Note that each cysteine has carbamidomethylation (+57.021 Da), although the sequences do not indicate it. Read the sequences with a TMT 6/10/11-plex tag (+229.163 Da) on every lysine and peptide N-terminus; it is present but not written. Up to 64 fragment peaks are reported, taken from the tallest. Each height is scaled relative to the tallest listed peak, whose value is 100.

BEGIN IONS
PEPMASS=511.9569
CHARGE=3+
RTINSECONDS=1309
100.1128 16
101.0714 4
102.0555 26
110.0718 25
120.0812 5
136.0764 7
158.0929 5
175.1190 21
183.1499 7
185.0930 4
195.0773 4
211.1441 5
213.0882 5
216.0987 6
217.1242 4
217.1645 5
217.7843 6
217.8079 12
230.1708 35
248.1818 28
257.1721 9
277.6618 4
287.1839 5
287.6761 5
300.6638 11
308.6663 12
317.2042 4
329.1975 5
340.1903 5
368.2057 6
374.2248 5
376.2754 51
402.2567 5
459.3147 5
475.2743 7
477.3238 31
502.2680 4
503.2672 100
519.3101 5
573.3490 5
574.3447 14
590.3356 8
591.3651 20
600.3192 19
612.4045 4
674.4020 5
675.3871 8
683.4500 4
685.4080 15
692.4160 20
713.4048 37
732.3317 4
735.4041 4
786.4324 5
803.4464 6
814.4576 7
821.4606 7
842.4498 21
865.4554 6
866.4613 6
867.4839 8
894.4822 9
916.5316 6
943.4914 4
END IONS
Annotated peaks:
376.2754  y1 +K
477.3238  y2 +T
591.3651  y3 +N
692.4160  y4 +T
821.4606  y5 +E
317.2042  b1 +S
374.2248  b2 +G
503.2672  b3 +E
600.3192  b4 +P
713.4048  b5 +L
842.4498  b6 +E
943.4914  b7 +T
459.3147  y2-18
573.3490  y3-18
574.3447  y3-17
287.1839  y3-18^2
287.6761  y3-17^2
674.4020  y4-18
675.3871  y4-17
803.4464  y5-18
916.5316  y6-18
475.2743  a3
685.4080  a5
814.4576  a6
183.1499  internal-PL-28
211.1441  internal-PL
216.0987  internal-TN
340.1903  internal-EPL
102.0555  E immonium
230.1708  whole tag
Assignment: SGEPLETNTK
How sure: 99%
Modifications: only the fixed ones | Mass error: +2.4 ppm | Explained intensity: 65% | Bond coverage: 9 of 9 | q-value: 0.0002 | Observed mass: 1532.849 Da | Residues whose order the peaks leave open: none

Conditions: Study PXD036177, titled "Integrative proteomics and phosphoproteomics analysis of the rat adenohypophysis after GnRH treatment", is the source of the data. Organism of origin: Rattus norvegicus. Experimental condition: material: adenohypophysis; multiplexed conditions: negative control and GnRH (gonadorelin) treated. Cleaved with trypsin. Tandem mass spectra were obtained on Q Exactive HF by means of HCD fragmentation.